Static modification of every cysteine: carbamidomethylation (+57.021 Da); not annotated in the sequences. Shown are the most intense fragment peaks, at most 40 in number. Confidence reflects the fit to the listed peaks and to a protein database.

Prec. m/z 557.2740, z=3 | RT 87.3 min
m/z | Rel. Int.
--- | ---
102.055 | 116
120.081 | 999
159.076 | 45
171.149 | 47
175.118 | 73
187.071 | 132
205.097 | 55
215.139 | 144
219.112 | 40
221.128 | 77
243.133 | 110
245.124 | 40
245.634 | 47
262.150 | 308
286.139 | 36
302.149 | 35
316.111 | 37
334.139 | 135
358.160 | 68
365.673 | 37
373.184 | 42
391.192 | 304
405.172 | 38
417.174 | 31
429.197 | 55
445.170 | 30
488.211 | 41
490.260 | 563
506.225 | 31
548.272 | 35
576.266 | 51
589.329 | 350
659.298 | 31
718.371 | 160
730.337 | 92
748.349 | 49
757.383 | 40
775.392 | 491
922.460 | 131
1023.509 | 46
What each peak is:
175.118  y1 +R
262.150  y2 +S
391.192  y3 +E
490.260  y4 +V
245.634  y4^2+
589.329  y5 +V
718.371  y6 +E
775.392  y7 +G
922.460  y8 +F
1023.509  y9 +T
243.133  b2 +LE
358.160  b3 +D
429.197  b4 +A
576.266  b5 +F
748.349  b7 +AT
245.124  y2-17
373.184  y3-18
757.383  y7-18
730.337  b7-18
215.139  a2
548.272  a5
159.076  int DA-28
187.071  int DA
205.097  int FG
219.112  int AF
286.139  int GEV
316.111  int EDA
334.139  int DAF
102.055  E immonium
120.081  F immonium
Likeliest peptide: LEDAFATFGEVVESR (firm)
Formula: C74H112N18O26
Explained intensity: 92%
Backbone bonds with an ion: 13 of 14
Neutral mass: 1668.800 Da
Stretches of unproven order: L1-E2

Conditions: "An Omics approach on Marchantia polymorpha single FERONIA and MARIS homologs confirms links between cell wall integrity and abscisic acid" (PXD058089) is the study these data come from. Species sampled: Marchantia polymorpha. Conditions of this sample: run type: fraction series; material: thallus with rhizoids; pooled conditions: Tak-1, Tak-2, Mpfer-1, Mpmri-1; extract: strong cation exchange fractionation; fraction: SCX fraction 6. The proteins underwent trypsin digestion. Fragmentation by HCD; spectra measured on Q Exactive Plus.